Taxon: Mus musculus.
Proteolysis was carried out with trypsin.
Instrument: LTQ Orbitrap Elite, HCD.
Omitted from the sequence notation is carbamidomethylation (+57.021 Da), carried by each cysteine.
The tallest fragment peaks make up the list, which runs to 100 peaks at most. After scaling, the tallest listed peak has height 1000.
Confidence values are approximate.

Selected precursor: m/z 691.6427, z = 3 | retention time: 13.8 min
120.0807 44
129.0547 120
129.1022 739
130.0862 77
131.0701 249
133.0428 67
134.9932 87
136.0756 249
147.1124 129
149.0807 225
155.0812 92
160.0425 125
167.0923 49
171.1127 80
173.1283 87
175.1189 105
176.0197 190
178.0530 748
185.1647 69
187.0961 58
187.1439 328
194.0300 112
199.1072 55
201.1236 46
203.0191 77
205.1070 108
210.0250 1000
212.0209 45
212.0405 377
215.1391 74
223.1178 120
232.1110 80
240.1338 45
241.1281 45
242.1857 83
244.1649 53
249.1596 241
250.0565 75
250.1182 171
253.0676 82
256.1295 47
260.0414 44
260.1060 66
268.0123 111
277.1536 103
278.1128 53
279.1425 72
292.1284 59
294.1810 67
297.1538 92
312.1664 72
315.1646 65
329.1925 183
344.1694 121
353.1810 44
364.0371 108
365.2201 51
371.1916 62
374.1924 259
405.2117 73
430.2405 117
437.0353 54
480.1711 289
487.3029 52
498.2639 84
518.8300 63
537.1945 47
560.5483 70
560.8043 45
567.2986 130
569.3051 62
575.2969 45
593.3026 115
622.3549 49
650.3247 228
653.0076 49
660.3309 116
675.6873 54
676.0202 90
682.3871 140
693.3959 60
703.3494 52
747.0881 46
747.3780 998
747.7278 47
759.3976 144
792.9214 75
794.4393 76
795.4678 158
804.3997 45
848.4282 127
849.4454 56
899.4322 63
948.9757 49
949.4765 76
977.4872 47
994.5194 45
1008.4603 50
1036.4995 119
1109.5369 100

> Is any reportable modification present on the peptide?
Nope.

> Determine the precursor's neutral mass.
2071.906 Da. Working: subtract the proton mass 1.00728 from the m/z, then multiply by 3.

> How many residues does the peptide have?
19 amino acid residues.

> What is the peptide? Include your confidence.
LYQSGCTGPTCTPGYTPGR - 99%

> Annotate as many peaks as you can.
imm. C(cam) (133.0428); imm. Y (136.0756); y1 (175.1189); a2 (249.1596); int(TGP) (256.1295); b2 (277.1536); y5++ (297.1538); y3-NH3 (312.1664); y3 (329.1925); y7++ (374.1924); b3 (405.2117); y4 (430.2405); y5-H2O (575.2969); y5 (593.3026); y6 (650.3247); y7 (747.3780); y8 (848.4282); y9 (1008.4603)

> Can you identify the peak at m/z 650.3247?
At m/z 650.3247: y6, corresponding to the last 6 residues (GYTPGR), charge 1+.

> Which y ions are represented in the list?
y1, y3, y4, y5, y6, y7, y8 and y9.